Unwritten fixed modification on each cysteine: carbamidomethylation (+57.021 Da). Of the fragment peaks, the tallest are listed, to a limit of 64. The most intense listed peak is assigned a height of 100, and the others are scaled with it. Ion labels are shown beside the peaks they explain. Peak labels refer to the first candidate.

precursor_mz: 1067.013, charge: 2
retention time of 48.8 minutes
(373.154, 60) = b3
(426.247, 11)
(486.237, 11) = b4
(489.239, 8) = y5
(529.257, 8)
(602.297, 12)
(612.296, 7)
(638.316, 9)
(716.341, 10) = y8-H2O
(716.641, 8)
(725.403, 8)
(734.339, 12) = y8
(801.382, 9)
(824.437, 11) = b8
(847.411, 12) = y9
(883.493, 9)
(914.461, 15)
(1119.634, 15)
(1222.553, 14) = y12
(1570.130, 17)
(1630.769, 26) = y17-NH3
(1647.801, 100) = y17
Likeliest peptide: GEWLPGLASPDYLTGSLAGDN
Certainty: fairly high
Other contenders: n/a
Share of listed intensity explained: 67%
Bond coverage: 7 of 20
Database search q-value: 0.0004
Observed mass: 2132.011 Da
Termini: one end was not made by the enzyme
Order not fixed by the main ion series: G1-W3, P5-A8, P10-Y12, T14-S16, L17-N21

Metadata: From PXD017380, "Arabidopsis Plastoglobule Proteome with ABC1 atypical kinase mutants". The sample was prepared from Arabidopsis thaliana. The peptides result from digestion with trypsin. The data come from Q Exactive.